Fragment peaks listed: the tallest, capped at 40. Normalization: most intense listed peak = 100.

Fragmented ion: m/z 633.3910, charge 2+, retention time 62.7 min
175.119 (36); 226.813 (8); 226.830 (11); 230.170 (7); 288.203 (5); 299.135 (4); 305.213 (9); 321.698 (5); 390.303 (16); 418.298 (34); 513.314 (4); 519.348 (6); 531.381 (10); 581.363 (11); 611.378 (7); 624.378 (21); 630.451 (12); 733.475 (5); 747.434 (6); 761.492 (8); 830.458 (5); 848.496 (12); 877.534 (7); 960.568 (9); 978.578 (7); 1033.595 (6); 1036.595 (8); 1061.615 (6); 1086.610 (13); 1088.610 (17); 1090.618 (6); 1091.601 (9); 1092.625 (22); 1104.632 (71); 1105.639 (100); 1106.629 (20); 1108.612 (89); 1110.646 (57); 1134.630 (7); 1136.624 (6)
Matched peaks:
175.119,y1 +R
288.203,y2 +L
747.434,y7
418.298,b1 +[TMTpro]-L
519.348,b2 +T
733.475,b4 +LT
877.534,b6 +GS
978.578,b7 +T
960.568,b7-H2O
390.303,a1
624.378,parent-H2O²⁺
305.213,whole tag
First choice: [TMTpro]-LTLTGSTLR (prob. 90%) / [TMTpro]-LTITGSTLR (prob. 5%)
The sequence fits with Ile and with Leu.
Modified residues: a TMTpro tag on the N-terminus
Molecular formula: C49[13C]7H101N13[15N]2O17
Precursor error: -0.1 ppm
Bonds covered: 6 of 8
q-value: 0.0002
Neutral mass: 1264.767 Da
Order taken from the database: L3-T4, G5-S6

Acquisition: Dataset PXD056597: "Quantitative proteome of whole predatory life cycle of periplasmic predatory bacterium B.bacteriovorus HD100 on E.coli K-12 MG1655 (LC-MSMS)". Sample: Bdellovibrio bacteriovorus HD100. Recorded for this sample: strain: HD100 and K-12 MG1655; material: cell pellet; genotype: wild type; medium: Ca/HEPES buffer. The peptides result from digestion with trypsin. The instrument was Orbitrap Fusion Lumos.